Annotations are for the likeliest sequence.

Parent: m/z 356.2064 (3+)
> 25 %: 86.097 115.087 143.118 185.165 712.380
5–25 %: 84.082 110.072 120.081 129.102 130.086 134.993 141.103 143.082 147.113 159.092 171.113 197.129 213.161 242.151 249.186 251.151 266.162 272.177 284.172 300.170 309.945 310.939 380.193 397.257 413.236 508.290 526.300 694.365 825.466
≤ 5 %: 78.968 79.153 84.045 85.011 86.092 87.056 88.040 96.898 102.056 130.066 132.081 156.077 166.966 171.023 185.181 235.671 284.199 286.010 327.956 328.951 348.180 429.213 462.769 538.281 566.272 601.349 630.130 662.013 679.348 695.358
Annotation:
* 147.113 = y1
* 284.172 = y2
* 397.257 = y3
* 526.300 = y4
* 712.380 = y5
* 825.466 = y6
* 413.236 = y6++
* 462.769 = y7++
* 143.082 = b2
* 242.151 = b3
* 129.102 = y1-H2O
* 130.086 = y1-NH3
* 266.162 = y2-H2O
* 508.290 = y4-H2O
* 694.365 = y5-H2O
* 695.358 = y5-NH3
* 348.180 = y5-NH3++
* 115.087 = a2
* 143.118 = int. AV-CO
* 171.113 = int. AV
* 185.165 = int. VL-CO
* 213.161 = int. VL
* 251.151 = int. LH
* 272.177 = int. LW-CO
* 284.199 = int. AVL
* 300.170 = int. LW
* 380.193 = int. ELH
* 429.213 = int. LWE
* 566.272 = int. WELH
* 84.045 = imm. E-H2O
* 84.082 = imm. K-NH3
* 86.097 = imm. L/I
* 102.056 = imm. E
* 110.072 = imm. H
* 159.092 = imm. W
Matches:
1. AAVLWELHK, probability 0.99
Intensity explained: 83% | Bond coverage: 7 of 8 | Protein: Alcohol dehydrogenase 1 (Adh1, P00329) | Location: 12-20 | Precursor neutral mass: 1065.597 Da | Residues the ladder does not order: none

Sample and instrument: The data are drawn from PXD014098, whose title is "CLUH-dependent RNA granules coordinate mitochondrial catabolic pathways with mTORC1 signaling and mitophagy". Sample source (organism): Mus musculus. Sample conditions: material: primary hepatocytes; genotype: liver-specific Cluh knockout. Protease used: trypsin. Acquisition: HCD on Q Exactive.